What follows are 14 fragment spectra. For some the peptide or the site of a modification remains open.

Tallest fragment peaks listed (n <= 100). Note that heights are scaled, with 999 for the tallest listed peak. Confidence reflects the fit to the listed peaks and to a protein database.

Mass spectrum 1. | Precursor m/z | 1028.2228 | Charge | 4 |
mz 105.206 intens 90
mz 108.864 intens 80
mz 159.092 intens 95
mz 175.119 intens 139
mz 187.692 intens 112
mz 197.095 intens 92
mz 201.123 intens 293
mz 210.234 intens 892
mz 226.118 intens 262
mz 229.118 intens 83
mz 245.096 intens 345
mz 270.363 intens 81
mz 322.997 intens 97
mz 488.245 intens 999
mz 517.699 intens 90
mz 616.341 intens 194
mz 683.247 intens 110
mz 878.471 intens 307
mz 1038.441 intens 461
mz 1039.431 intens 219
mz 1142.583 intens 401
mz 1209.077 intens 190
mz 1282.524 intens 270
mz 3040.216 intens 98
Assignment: SLEHFYNM(+15.99)PM(+15.99)PQWGGDLNSLNFDEITYYVKPSER (90%)
Chemical formula: C185H265N45O58S2; Theoretical neutral mass: 4108.8612 Da; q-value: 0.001; Measured neutral mass: 4108.862 Da; Residues the ladder does not order: S1-L2, E3-M8, P9-M10, P11-W13, G14-I25, T26-Y27, Y28-V29, P31-E33
Assigned peaks:
immonium W: 159.092
y_1: 175.119
b_2: 201.123
int. PQ: 226.118
int. DL: 229.118
int. M(+15.99)P: 245.096
y_4: 488.245
y_5: 616.341
y_7: 878.471
b_8: 1038.441
y_9: 1142.583
y_21^2: 1209.077
b_10: 1282.524

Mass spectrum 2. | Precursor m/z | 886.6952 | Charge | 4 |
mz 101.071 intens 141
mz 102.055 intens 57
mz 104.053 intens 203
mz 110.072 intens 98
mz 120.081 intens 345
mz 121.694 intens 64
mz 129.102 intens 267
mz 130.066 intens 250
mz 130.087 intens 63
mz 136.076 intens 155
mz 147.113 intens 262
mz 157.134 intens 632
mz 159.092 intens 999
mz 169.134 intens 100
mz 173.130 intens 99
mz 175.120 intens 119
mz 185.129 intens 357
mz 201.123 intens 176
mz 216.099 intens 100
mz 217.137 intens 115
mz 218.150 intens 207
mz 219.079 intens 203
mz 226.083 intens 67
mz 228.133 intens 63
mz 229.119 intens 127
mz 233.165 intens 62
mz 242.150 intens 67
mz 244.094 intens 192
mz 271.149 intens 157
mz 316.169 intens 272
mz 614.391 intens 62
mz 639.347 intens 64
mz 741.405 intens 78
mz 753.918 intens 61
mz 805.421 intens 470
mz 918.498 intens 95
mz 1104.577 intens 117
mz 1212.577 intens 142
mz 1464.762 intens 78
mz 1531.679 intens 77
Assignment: ALMIQSLHQNFDDVQDKVEDLWLSQQMLAK (60%)
Measured neutral mass: 3542.752 Da
Assigned peaks:
immonium Q: 101.071
immonium E: 102.055
immonium M: 104.053
immonium H: 110.072
immonium F: 120.081
y_1-H2O: 129.102
y_1-NH3: 130.087
y_1: 147.113
a_2: 157.134
immonium W: 159.092
b_2: 185.129
y_2-NH3: 201.123
int. QS: 216.099
y_2: 218.150
int. VQ: 228.133
int. VE: 229.119
int. IQ: 242.150
int. QD: 244.094
b_3: 316.169
y_7: 805.421
y_8: 918.498
y_9: 1104.577

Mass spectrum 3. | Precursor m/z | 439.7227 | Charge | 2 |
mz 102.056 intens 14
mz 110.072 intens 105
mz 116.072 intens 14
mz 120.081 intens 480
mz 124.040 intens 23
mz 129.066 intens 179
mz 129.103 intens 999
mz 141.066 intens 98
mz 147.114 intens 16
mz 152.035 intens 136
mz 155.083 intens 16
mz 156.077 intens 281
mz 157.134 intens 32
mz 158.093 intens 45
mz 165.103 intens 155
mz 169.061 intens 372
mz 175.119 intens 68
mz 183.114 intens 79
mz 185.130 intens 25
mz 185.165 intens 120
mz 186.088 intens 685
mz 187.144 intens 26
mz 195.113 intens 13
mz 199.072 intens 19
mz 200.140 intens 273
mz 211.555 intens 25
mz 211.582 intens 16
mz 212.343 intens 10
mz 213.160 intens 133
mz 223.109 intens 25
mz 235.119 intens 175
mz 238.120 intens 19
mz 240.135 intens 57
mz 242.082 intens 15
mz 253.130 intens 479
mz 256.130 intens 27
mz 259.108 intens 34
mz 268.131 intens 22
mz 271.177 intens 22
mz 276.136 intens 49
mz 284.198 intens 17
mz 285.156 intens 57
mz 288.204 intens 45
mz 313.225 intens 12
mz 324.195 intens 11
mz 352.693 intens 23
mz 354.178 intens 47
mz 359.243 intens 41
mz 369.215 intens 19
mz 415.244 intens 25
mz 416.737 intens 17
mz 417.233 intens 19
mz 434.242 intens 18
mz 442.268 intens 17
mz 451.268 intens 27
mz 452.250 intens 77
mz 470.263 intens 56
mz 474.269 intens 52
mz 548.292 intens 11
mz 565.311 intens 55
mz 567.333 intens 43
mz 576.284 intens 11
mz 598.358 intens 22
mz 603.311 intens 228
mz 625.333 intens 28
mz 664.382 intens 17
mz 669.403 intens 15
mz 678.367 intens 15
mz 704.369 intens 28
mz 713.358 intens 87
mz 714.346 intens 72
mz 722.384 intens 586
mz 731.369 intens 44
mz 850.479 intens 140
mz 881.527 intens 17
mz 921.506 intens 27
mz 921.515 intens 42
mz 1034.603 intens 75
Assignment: FQEDALR (98%)
Chemical formula: C38H59N11O13; Theoretical neutral mass: 877.4294 Da; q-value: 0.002; Measured neutral mass: 877.431 Da; Residues the ladder does not order: none
Assigned peaks:
immonium E: 102.056
immonium F: 120.081
y_1-NH3: 158.093
y_1: 175.119
b_2-NH3: 259.108
y_2-NH3: 271.177
b_2: 276.136
y_2: 288.204
y_3: 359.243
y_4: 474.269
y_5: 603.311
y_6-H2O: 713.358
y_6-NH3: 714.346
y_6: 731.369

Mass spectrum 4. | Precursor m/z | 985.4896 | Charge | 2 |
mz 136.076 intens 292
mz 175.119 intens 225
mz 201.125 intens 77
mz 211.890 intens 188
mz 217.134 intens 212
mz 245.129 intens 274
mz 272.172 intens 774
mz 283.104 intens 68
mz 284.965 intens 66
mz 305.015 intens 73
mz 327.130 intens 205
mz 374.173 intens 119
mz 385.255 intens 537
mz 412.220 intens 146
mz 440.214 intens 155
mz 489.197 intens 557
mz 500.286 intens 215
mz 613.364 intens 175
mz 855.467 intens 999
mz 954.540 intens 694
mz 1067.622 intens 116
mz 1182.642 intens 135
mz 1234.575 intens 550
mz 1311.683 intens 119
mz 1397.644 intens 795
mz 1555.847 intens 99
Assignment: no confident match
Measured neutral mass: 1968.965 Da

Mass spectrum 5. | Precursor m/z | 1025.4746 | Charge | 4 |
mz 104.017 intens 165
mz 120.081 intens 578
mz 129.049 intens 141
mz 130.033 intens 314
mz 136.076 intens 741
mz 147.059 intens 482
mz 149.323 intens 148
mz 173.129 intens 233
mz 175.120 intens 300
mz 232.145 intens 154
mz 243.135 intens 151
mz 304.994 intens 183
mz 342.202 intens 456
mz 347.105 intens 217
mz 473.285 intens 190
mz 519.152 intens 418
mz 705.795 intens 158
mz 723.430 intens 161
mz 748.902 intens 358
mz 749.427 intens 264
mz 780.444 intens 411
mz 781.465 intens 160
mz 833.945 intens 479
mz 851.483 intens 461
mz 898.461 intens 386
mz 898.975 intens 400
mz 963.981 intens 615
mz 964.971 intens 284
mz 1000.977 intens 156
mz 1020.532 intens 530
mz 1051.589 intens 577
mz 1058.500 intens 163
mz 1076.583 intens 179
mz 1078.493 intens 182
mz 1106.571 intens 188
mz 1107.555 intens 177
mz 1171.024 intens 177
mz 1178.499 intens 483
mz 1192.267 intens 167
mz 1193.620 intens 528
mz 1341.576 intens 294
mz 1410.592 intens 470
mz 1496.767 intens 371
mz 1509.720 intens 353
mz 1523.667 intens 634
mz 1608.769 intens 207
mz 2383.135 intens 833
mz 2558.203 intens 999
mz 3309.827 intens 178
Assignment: DSFNVVDHYTYSIC[+71.0371]GDGDLMEGISSEAASLAGHLQLGR (90%)
Measured neutral mass: 4097.869 Da
Assigned peaks:
immonium F: 120.081
immonium Y: 136.076
y_1: 175.120
y_2: 232.145
int. C[+71.0371]GD: 347.105
y_4: 473.285
b_12-H2O^2: 705.795
y_6: 723.430
y_15^2: 748.902
y_7: 780.444
y_17^2: 833.945
y_8: 851.483
y_18^2: 898.461
y_19^2: 963.981
y_20^2: 1020.532
y_10: 1051.589
y_22^2: 1106.571
b_10: 1178.499
b_11: 1341.576
b_12-H2O: 1410.592
y_15: 1496.767
b_13-H2O: 1523.667
y_25: 2558.203

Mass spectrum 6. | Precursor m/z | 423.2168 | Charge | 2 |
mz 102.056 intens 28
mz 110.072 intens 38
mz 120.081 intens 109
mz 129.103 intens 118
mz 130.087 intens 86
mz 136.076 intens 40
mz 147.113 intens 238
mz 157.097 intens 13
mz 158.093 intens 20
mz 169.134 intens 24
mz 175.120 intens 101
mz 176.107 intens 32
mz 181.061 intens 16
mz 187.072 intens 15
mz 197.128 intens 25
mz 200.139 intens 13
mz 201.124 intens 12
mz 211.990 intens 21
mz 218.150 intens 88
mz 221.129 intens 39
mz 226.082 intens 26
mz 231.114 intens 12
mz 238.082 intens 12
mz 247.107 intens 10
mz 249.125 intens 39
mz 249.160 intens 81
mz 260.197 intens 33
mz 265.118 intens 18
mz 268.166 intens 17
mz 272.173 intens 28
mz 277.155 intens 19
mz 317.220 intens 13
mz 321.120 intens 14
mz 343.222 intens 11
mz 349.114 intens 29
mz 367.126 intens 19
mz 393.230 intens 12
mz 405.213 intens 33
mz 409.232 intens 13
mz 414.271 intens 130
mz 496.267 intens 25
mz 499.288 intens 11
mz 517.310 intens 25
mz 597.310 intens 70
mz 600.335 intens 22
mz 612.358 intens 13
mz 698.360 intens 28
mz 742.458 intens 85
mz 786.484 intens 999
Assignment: FTTSHPR (95%)
Chemical formula: C37H56N12O11; Theoretical neutral mass: 844.4192 Da; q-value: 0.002; Measured neutral mass: 844.419 Da; Residues the ladder does not order: none
Assigned peaks:
immonium H: 110.072
immonium F: 120.081
y_1-NH3: 158.093
y_1: 175.120
a_2: 221.129
b_2-H2O: 231.114
b_2: 249.125
y_2: 272.173
y_3: 409.232
y_4: 496.267
y_5: 597.310
y_6: 698.360

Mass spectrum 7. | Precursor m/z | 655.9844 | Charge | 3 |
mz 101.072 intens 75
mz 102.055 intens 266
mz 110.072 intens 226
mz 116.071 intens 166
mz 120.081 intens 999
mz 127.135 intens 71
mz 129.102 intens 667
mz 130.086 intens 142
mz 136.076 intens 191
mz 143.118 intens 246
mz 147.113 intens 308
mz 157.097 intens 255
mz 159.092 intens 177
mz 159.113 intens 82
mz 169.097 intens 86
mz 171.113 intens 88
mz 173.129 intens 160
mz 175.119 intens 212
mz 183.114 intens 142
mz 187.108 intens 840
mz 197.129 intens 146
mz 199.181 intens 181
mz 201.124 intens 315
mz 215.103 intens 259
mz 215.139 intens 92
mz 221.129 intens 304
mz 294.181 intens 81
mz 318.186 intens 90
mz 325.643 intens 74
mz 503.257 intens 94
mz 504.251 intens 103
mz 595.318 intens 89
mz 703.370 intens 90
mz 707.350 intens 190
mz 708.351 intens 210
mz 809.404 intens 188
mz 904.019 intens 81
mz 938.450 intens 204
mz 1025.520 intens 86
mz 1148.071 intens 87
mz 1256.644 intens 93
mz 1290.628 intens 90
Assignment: no peptide assigned
Measured neutral mass: 1964.931 Da

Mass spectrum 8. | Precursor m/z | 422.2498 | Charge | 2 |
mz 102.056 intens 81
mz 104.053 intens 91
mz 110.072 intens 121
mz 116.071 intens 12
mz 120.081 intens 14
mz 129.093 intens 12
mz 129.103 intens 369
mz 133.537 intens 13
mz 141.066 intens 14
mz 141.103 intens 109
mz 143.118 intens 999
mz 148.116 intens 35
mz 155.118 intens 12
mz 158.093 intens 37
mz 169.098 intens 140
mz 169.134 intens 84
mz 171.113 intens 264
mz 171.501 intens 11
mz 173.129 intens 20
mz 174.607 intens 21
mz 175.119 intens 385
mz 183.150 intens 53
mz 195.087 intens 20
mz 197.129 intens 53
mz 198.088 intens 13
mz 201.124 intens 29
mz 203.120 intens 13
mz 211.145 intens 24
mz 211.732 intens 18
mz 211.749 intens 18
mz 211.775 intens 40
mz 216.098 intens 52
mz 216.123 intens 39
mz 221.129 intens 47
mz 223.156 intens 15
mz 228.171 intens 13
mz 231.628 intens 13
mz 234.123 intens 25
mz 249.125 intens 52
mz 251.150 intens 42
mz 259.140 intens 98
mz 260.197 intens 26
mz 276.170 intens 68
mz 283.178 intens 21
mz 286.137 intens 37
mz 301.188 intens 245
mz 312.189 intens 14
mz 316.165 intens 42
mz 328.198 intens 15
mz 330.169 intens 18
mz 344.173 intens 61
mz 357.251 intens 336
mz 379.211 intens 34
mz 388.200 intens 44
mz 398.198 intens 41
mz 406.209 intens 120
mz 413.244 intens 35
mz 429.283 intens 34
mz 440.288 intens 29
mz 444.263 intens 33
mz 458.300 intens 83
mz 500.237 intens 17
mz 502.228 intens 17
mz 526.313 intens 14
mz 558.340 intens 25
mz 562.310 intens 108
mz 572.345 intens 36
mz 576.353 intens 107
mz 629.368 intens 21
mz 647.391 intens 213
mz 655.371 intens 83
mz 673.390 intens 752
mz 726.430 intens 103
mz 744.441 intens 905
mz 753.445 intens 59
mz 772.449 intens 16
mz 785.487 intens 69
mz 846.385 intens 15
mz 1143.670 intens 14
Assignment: AVTNTPIK (95%)
Chemical formula: C37H66N10O12; Theoretical neutral mass: 842.4862 Da; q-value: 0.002; Measured neutral mass: 842.485 Da; Residues the ladder does not order: I7-K8
Assigned peaks:
y_1-H2O: 129.103
a_2: 143.118
b_2: 171.113
y_2: 260.197
y_6-H2O^2: 328.198
y_3: 357.251
prec-H2O^2: 413.244
y_4-H2O: 440.288
y_4: 458.300
y_5: 572.345
y_6-H2O: 655.371
y_6: 673.390
y_7: 772.449

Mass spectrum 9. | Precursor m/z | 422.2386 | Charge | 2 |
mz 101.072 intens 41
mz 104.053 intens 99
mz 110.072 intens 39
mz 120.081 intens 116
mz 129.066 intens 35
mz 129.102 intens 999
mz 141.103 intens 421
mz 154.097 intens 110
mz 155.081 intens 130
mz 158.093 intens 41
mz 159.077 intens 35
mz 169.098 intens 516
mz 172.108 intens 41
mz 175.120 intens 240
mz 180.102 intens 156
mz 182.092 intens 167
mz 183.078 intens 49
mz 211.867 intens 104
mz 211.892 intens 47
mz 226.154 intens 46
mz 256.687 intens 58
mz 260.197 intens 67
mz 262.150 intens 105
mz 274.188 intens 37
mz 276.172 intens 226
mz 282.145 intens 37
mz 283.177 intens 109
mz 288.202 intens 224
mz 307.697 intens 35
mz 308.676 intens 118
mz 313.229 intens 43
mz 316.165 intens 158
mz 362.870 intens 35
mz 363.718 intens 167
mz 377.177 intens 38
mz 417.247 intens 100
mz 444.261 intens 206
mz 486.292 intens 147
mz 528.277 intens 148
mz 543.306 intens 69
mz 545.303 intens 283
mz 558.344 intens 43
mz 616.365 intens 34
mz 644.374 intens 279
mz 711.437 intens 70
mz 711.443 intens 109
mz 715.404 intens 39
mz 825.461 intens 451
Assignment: QAVQELR (99%)
Chemical formula: C35H62N12O12; Theoretical neutral mass: 842.4610 Da; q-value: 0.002; Measured neutral mass: 842.463 Da; Residues the ladder does not order: none
Assigned peaks:
a_1: 101.072
y_1-NH3: 158.093
a_2: 172.108
y_1: 175.120
b_2-H2O: 182.092
b_2-NH3: 183.078
b_3-NH3: 282.145
y_2: 288.202
y_3: 417.247
y_4-NH3: 528.277
y_4: 545.303
y_5: 644.374
y_6: 715.404

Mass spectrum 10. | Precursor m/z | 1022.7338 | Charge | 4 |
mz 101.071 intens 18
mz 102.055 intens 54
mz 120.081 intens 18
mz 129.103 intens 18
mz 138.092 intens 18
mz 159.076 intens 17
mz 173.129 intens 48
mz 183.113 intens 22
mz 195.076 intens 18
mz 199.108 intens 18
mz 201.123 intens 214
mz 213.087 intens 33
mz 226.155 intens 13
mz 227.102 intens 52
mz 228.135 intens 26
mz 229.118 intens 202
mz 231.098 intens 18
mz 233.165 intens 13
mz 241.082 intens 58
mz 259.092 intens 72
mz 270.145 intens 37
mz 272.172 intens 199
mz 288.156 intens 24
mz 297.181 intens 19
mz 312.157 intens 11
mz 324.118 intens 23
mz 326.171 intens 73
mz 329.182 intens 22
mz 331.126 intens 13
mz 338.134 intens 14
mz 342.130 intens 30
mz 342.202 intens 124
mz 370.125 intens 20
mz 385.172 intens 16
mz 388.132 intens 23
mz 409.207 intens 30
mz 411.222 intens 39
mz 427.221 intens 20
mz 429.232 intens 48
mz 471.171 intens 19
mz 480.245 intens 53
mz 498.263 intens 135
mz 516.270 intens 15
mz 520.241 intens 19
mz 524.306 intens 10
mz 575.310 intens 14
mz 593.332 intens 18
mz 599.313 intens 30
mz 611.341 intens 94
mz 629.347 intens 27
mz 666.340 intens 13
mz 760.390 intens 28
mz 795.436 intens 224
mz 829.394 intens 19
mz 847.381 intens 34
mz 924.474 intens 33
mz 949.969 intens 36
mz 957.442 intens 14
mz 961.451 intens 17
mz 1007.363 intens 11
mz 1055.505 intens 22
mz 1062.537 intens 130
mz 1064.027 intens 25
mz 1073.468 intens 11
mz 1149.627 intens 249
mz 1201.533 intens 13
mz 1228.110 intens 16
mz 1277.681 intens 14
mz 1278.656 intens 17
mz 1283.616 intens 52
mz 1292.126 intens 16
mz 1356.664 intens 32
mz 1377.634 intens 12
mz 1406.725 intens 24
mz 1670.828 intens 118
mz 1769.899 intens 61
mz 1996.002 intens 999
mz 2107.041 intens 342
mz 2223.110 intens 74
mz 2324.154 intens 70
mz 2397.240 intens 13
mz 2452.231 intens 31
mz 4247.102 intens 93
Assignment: DLISSLMNSESAEEEETVQPEVTYEQPKEPVTPEPR (99%)
Chemical formula: C174H275N43O68S; Theoretical neutral mass: 4086.9103 Da; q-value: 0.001; Measured neutral mass: 4086.906 Da; Residues the ladder does not order: D1-L2, N8-S9, E10-E13, T23-Y24, P27-K28, P30-V31, P33-E34, P35-R36
Assigned peaks:
immonium Q: 101.071
immonium E: 102.055
int. SA: 159.076
int. TP: 199.108
a_2: 201.123
int. ET-H2O: 213.087
int. PK: 226.155
int. PE: 227.102
int. VQ: 228.135
b_2: 229.118
int. ET: 231.098
int. EE-H2O: 241.082
int. EE: 259.092
int. ISS-H2O: 270.145
y_2: 272.172
int. ISS: 288.156
int. PEV: 326.171
int. TVQ: 329.182
int. NSE: 331.126
b_3: 342.202
int. EEE-H2O: 370.125
int. EEE: 388.132
b_4-H2O: 411.222
b_4: 429.232
y_4: 498.263
b_5: 516.270
y_10^2: 575.310
y_5: 599.313
b_6-H2O: 611.341
b_6: 629.347
b_7: 760.390
y_7: 795.436
y_8: 924.474
y_16^2: 949.969
b_9: 961.451
y_18^2: 1062.537
b_10-NH3: 1073.468
y_10: 1149.627
y_11: 1277.681
b_13: 1377.634
y_12: 1406.725
y_14: 1670.828
y_15: 1769.899
y_17: 1996.002
y_18-NH3: 2107.041
y_19: 2223.110
y_20: 2324.154

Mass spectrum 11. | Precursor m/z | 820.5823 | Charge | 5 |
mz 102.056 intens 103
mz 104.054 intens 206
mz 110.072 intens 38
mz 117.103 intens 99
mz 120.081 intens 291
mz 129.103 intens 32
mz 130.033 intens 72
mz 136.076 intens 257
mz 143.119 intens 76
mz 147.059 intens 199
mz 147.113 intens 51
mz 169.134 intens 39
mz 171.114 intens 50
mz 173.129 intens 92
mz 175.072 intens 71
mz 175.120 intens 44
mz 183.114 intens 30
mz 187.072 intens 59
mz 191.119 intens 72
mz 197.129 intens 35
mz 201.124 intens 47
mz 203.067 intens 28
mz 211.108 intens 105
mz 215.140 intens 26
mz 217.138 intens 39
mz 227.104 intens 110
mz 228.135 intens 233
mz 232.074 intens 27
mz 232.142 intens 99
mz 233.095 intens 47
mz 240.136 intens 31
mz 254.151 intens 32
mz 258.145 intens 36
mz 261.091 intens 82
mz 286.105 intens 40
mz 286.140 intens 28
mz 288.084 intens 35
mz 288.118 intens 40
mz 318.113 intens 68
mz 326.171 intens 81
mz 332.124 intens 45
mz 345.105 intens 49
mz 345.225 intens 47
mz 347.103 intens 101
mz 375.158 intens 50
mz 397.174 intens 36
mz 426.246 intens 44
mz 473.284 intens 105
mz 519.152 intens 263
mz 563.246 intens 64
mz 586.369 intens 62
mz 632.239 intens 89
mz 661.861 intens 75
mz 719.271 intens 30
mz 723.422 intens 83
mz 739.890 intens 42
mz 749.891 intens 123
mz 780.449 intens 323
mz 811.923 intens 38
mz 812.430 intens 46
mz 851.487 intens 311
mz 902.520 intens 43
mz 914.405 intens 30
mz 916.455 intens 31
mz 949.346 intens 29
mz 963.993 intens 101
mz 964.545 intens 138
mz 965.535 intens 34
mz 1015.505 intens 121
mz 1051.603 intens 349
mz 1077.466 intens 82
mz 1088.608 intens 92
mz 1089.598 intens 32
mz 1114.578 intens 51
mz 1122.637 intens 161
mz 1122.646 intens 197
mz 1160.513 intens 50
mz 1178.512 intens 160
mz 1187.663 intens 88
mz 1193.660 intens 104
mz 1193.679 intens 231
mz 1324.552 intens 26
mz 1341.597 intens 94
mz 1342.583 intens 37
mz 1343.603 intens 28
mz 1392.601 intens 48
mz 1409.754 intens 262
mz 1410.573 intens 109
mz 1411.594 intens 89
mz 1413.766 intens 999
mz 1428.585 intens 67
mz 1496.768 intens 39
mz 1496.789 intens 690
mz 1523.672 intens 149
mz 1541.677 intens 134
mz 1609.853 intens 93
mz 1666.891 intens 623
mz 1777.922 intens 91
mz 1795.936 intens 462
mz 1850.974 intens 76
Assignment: DSFNVVDHYTYSIC[+71.0371]GDGDLMEGISSEAASLAGHLQLGR (90%)
Measured neutral mass: 4097.875 Da
Assigned peaks:
immonium E: 102.056
immonium M: 104.054
immonium H: 110.072
immonium F: 120.081
immonium Y: 136.076
int. GI-CO: 143.119
int. GI: 171.114
int. SI-CO: 173.129
a_2: 175.072
y_1: 175.120
int. SI-H2O: 183.114
int. EG: 187.072
int. SI: 201.124
b_2: 203.067
int. C[+71.0371]G: 232.074
y_2: 232.142
int. ME-CO: 233.095
int. GIS-H2O: 240.136
int. GIS: 258.145
int. ME: 261.091
int. GDL: 286.140
int. DGD: 288.084
int. SEA: 288.118
int. MEG: 318.113
b_3-H2O: 332.124
int. GDGD: 345.105
y_3: 345.225
int. C[+71.0371]GD: 347.103
y_8^2: 426.246
y_4: 473.284
b_5: 563.246
y_5: 586.369
y_13^2: 661.861
y_6: 723.422
y_15-H2O^2: 739.890
y_7: 780.449
y_8: 851.487
b_8: 914.405
y_19^2: 963.993
y_10: 1051.603
b_9: 1077.466
y_11: 1122.637
b_10-H2O: 1160.513
b_10: 1178.512
y_12: 1193.679
b_11-NH3: 1324.552
y_14: 1409.754
b_12-NH3: 1411.594
y_15: 1496.789
b_13-H2O: 1523.672
b_13: 1541.677
y_16: 1609.853
y_17: 1666.891
y_18-H2O: 1777.922
y_18: 1795.936

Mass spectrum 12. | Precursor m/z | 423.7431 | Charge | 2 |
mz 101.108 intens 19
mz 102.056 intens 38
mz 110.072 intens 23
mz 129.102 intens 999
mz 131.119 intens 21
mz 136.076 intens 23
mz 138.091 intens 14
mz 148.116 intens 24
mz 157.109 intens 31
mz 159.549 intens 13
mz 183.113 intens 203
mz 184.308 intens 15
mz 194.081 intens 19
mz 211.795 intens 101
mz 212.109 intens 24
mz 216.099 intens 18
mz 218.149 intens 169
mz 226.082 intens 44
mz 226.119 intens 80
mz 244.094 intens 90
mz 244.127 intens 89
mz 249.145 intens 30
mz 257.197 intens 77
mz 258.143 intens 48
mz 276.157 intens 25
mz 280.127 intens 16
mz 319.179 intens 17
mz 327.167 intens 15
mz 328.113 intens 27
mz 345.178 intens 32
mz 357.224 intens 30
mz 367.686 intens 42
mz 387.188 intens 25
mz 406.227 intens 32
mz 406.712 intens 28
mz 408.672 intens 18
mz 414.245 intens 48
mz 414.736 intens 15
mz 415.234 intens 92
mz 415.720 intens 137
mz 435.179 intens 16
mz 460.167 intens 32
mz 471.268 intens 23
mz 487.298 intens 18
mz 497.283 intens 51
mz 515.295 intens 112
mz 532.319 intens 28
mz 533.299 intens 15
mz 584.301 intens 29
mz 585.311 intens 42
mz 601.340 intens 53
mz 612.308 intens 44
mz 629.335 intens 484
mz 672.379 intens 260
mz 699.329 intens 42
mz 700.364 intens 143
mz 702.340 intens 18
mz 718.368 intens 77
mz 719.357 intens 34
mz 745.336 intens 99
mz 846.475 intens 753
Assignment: RVTGTNAK (80%)
Measured neutral mass: 845.472 Da
Assigned peaks:
immonium K: 101.108
y_1-H2O: 129.102
y_2: 218.149
b_5-H2O^2: 249.145
int. VTG: 258.143
b_3: 357.224
b_4: 414.245
prec-H2O^2: 414.736
a_5: 487.298
b_5-H2O: 497.283
b_5: 515.295
a_6: 601.340
b_6-NH3: 612.308
b_6: 629.335
prec: 846.475

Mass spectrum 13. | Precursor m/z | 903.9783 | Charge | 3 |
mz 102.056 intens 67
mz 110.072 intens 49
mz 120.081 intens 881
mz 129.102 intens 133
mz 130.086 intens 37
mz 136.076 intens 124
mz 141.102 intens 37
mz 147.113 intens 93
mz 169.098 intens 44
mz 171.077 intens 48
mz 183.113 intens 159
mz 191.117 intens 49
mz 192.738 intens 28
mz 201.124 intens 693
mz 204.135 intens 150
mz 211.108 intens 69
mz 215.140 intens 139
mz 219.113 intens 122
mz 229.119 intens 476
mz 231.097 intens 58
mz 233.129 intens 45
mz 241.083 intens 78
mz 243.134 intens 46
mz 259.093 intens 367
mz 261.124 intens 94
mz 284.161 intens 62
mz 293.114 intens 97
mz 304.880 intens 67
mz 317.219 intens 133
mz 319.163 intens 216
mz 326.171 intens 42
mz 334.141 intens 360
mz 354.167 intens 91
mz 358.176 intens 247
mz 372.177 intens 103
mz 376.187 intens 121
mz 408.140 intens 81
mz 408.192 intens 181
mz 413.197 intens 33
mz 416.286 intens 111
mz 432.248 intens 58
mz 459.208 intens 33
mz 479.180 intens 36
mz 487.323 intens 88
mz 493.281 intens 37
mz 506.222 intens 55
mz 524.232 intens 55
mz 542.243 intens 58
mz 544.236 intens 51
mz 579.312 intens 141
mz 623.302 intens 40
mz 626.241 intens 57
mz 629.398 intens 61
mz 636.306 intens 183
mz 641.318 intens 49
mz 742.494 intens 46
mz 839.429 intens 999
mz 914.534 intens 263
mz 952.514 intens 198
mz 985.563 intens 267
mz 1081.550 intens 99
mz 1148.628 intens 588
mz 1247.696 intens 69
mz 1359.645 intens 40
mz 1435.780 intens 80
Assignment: no peptide assigned
Measured neutral mass: 2708.913 Da

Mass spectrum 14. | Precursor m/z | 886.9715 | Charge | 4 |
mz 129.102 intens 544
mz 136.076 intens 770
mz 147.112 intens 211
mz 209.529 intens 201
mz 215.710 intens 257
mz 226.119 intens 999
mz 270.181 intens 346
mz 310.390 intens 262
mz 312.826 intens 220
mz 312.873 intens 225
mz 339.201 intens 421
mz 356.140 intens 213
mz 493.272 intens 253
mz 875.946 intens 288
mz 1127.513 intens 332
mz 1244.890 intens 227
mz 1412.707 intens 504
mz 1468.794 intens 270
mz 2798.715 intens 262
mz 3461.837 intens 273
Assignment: VGIGPGSIC[+71.0371]TTRVVAGVGVPQITAIYDC[+71.0371]ATEARK (60%)
Measured neutral mass: 3543.857 Da
Assigned peaks:
a_2: 129.102
immonium Y: 136.076
y_1: 147.112
int. PQ: 226.119
b_3: 270.181
int. PQI: 339.201
y_15^2: 875.946
y_9: 1127.513

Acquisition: The sample was obtained from Bacillus subtilis subsp. subtilis str. 168. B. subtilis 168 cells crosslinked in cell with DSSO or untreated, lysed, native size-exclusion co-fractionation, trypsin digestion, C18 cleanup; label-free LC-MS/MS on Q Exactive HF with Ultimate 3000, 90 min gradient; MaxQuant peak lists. Enzyme: trypsin.